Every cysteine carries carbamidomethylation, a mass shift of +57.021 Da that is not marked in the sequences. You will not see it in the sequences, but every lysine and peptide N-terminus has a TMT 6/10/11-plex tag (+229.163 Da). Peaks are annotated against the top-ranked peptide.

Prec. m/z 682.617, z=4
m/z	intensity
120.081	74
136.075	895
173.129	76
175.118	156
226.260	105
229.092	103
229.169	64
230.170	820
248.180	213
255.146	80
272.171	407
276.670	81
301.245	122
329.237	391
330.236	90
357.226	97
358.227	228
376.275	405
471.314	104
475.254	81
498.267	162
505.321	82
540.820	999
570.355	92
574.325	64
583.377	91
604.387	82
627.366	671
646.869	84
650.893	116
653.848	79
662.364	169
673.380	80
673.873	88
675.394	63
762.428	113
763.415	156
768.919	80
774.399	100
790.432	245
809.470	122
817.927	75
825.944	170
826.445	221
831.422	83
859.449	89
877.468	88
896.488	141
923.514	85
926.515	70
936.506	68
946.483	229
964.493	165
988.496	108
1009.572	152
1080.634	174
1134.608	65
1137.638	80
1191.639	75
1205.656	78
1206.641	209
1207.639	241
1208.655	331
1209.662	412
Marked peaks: immonium Y (136.075) | y1 (175.118) | int. NN (229.092) | intact tag (230.170) | y2-NH3 (255.146) | y2 (272.171) | a1 (301.245) | b1 (329.237) | y4 (498.267) | y7^2+ (540.820) | int. PQK (583.377) | b5 (627.366) | y9-NH3^2+ (653.848) | y9^2+ (662.364) | y11^2+ (768.919) | b6 (790.432) | int. PQKPE (809.470) | y12^2+ (825.944) | y12^2+ iso1 (826.445) | b7-H2O (859.449) | b7 (877.468) | b8-H2O (946.483) | b8 (964.493) | y7 (1080.634) | b10 (1191.639)
Interpretation: VPSGGYSSINNVQDPQKPEPR (99%)
Mods: only the fixed ones | Matched intensity: 58% | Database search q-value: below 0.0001 | Measured neutral mass: 2726.439 Da | Residues whose order the peaks leave open: P2-G5, N11-V12, Q13-D14, P15-K17, P18-E19

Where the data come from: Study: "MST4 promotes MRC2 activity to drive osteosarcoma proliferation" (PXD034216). The sample is from Homo sapiens. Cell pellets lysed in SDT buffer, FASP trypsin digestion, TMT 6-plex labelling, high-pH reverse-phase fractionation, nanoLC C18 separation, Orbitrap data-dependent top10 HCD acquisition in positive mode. Recorded for this sample: strain: SaOS-2; material: osteosarcoma cells; tmt mix: MST4 overexpression and empty vector control, three replicates each. Protease: trypsin. The mass spectrometer used was Orbitrap Fusion, with HCD as the fragmentation method.